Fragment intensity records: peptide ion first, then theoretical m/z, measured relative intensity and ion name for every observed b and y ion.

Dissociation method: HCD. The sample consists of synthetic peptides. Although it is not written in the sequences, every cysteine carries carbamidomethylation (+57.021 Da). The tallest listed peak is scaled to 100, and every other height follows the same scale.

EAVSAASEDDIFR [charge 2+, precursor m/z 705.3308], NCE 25
175.119	4	y1
201.087	46	b2
300.155	20	b3
322.187	8	y2
387.187	7	b4
435.271	5	y3
441.204	2	y7(2+)
458.225	8	b5
476.722	2	y8(2+)
512.241	4	y9(2+)
529.262	8	b6
550.298	6	y4
555.757	9	y10(2+)
605.291	17	y11(2+)
616.294	2	b7
640.810	1	y12(2+)
665.325	13	y5
745.336	1	b8
794.368	21	y6
881.400	85	y7
952.437	97	y8
975.390	1	b10
1023.474	45	y9
1110.506	100	y10
1209.575	12	y11

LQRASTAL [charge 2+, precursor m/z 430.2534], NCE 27
132.102	80	y1
203.139	33	y2
235.148	1	b4(2+)
242.150	5	b2
278.664	2	b5(2+)
304.187	2	y3
329.188	7	b6(2+)
364.706	4	b7(2+)
373.711	1	y7(2+)
391.219	1	y4
398.251	7	b3
462.256	1	y5
469.288	9	b4
556.320	15	b5
618.357	21	y6
657.368	58	b6
728.405	100	b7
746.416	18	y7

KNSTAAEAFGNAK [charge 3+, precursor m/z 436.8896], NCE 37
147.113	26	y1
218.150	39	y2
243.145	17	b2
268.645	9	y5(2+)
330.177	5	b3
332.193	21	y3
389.214	100	y4
431.225	9	b4
502.262	40	b5
536.283	73	y5
573.299	32	b6
607.320	54	y6
702.342	17	b7
736.362	9	y7
773.379	2	b8